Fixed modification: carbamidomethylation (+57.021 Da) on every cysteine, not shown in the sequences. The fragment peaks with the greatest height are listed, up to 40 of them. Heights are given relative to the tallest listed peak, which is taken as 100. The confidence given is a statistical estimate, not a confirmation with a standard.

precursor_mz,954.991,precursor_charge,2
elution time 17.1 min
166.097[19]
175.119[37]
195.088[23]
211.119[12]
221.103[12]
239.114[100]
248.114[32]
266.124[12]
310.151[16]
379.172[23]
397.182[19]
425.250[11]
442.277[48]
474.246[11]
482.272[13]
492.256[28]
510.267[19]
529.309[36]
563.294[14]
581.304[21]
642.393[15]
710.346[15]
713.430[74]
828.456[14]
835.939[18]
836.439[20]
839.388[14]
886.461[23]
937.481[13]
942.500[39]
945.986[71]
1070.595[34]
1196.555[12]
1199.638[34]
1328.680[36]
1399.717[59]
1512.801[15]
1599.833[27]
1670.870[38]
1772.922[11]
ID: HTASLAEEKNDALSPAVR (0.99)
Mods: none
Calculated monoisotopic mass: 1907.9701 Da
Bond coverage: 15 of 17
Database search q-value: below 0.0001
Species: Aliivibrio salmonicida
Ion assignments: 239.114 is b2, 713.430 is y7, 945.986 is prec-H2O++, 1399.717 is y13, 442.277 is y4, 942.500 is y9, 1670.870 is y16, 175.119 is y1, 1328.680 is y12, 529.309 is y5, 1199.638 is y11, 1070.595 is y10, 492.256 is b5-H2O, 1599.833 is y15, 379.172 is b4-H2O, 886.461 is y17++, 581.304 is b6, 836.439 is y16++ iso1, 397.182 is b4, 510.267 is b5, 835.939 is y16++, 310.151 is b3, 1512.801 is y14, 710.346 is b7, 642.393 is y6, 563.294 is b6-H2O, 828.456 is y8, 839.388 is b8, 482.272 is a5, 211.119 is a2, 1196.555 is b11, 221.103 is b2-H2O, 425.250 is y4-NH3

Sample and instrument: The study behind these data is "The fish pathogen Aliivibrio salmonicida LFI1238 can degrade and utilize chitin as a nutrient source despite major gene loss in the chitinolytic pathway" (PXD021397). Material from Aliivibrio salmonicida LFI1238 was analysed. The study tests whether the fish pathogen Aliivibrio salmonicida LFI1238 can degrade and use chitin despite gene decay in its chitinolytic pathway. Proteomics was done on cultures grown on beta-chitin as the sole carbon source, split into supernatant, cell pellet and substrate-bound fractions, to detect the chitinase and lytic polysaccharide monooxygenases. Sample details: strain: LFI1238; medium: minimal medium with 1% beta-chitin as sole carbon source; time: mid-exponential phase. The digesting enzyme was trypsin. Instrument used: Q Exactive. Fragmentation used: HCD.